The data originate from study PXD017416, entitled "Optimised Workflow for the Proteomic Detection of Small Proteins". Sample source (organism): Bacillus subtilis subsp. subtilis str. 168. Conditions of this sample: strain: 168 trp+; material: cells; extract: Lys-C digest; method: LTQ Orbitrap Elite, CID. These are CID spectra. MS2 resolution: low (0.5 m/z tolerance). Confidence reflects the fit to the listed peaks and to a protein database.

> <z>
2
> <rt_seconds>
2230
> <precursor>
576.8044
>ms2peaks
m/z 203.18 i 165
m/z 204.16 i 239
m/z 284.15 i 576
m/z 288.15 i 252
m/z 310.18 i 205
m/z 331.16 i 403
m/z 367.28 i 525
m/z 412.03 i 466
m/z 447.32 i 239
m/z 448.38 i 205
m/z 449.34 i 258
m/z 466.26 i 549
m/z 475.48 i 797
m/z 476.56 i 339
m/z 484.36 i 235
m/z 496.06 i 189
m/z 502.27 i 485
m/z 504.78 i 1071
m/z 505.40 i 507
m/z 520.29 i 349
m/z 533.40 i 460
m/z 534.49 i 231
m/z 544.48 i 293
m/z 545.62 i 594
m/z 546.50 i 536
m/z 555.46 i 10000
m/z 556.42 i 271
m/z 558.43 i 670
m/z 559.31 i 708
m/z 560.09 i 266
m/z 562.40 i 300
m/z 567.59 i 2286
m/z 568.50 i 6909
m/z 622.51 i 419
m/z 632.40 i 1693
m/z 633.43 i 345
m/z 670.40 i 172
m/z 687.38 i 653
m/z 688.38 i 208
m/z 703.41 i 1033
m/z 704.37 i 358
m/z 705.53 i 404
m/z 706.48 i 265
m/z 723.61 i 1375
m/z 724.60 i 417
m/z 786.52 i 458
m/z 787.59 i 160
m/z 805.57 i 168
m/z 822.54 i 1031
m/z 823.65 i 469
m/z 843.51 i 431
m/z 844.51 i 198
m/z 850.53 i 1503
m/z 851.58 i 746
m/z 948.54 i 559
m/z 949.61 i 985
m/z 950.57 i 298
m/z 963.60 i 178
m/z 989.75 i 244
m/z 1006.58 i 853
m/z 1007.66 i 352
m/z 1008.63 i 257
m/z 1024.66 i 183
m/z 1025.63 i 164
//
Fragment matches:
- y2 +YK, 310.18
- y3 +G, 367.28
- y4 +V, 466.26
- y5 +R, 622.51
- y6 +T, 723.61
- y7 +V, 822.54
- y9++ +GE, 504.78
- b3 +[Carbamyl]-TGE, 331.16
- b6 +VTR, 687.38
- b7 +V, 786.52
- b8 +G, 843.51
- b9 +Y, 1006.58
- y4-NH3, 449.34
- y6-H2O, 705.53
- b6-NH3, 670.40
- p-H2O++, 567.59
- b6 iso1, 688.38
- y6 iso1, 724.60
- b7 iso1, 787.59
- y7 iso1, 823.65
- b8 iso1, 844.51
- b9 iso1, 1007.66
First choice: [Carbamyl]-TGEVTRVGYK
Conf.: 90%
Modifications: carbamylation on the N-terminus; Formula: C49H81N15O17; Theoretical neutral mass: 1151.5935 Da; Precursor error: +0.7 ppm; Bond coverage: 8 of 9; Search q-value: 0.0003; Species: Bacillus subtilis; Stretches of unproven order: G2-E3